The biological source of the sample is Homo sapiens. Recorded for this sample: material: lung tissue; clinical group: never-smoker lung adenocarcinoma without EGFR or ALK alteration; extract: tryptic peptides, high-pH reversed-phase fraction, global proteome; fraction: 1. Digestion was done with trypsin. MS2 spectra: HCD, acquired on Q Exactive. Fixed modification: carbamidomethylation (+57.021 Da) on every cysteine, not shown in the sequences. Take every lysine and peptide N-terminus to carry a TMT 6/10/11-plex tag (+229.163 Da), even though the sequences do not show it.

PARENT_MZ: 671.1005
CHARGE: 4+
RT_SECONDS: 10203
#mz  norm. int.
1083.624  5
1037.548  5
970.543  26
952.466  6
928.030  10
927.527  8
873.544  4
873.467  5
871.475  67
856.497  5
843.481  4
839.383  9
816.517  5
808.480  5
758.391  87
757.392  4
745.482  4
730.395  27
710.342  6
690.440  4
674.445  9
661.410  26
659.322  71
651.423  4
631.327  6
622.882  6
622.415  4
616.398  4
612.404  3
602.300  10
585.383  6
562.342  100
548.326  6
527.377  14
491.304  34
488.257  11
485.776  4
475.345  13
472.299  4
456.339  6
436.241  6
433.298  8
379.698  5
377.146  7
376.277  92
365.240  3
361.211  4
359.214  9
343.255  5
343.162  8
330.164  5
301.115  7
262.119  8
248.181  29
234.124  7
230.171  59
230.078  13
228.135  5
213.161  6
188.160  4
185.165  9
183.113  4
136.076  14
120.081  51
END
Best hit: EENGVLVLNDANFDNFVADK
Reliability: firm
Molecular formula: C113[13C]8H187N27[15N]2O39; Mass error: -0.8 ppm; Share of listed intensity explained: 76%; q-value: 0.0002; Protein: Protein disulfide-isomerase A4 (PDIA4, P13667); Residues: 60-79; Species: Homo sapiens; Measured neutral mass: 2680.373 Da
Fragment ions:
m/z 120.081: imm. F
m/z 185.165: internal VL-CO
m/z 213.161: internal VL
m/z 228.135: internal LN
m/z 230.078: internal ND
m/z 230.171: tag ion
m/z 234.124: internal NF-CO
m/z 262.119: internal NF
m/z 301.115: internal ENG
m/z 343.162: internal LND
m/z 359.214: b1+
m/z 376.277: y1+
m/z 377.146: internal NFD
m/z 488.257: b2+
m/z 491.304: y2+
m/z 562.342: y3+
m/z 602.300: b3+
m/z 631.327: a4+
m/z 659.322: b4+
m/z 661.410: y4+
m/z 730.395: a5+
m/z 758.391: b5+
m/z 808.480: y5+
m/z 843.481: a6+
m/z 871.475: b6+
m/z 970.543: b7+
m/z 1037.548: y7+
m/z 1083.624: b8+